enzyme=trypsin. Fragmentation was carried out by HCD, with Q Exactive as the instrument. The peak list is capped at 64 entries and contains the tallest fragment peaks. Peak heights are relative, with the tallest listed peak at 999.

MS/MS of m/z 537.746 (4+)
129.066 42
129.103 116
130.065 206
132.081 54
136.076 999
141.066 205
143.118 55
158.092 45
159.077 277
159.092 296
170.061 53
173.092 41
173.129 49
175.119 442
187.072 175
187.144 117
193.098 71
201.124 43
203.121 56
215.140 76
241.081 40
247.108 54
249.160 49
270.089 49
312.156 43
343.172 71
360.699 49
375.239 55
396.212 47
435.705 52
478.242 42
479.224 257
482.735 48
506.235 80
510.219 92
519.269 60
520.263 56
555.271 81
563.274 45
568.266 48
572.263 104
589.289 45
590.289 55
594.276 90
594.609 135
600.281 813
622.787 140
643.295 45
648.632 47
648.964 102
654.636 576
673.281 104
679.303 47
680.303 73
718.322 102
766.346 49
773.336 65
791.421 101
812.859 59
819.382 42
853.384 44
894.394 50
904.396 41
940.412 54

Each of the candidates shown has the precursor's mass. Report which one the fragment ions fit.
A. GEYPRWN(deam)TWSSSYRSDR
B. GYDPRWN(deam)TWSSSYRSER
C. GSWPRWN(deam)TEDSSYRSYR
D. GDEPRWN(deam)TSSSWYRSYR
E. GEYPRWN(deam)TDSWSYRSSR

A, i.e. GEYPRWN(deam)TWSSSYRSDR. Series b and y, matched ions: 11 for A, 2 for B, 1 for C, 1 for D and 9 for E.

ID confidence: secure
Fragment annotation:
ion	m/z
imm Y	136.08
y1-NH3	158.09
a2	159.08
imm W	159.09
y1	175.12
b2	187.07
y7(2+)	435.71
y8(2+)	479.22
int PRWN(deam)	555.27
y9(2+)	572.26
y14(3+)	600.28
y10(2+)	622.79
y15(3+)	654.64
y11(2+)	680.30
y6-NH3	766.35
y12(2+)	773.34
y7-NH3	853.38
b7	904.40
y8-NH3	940.41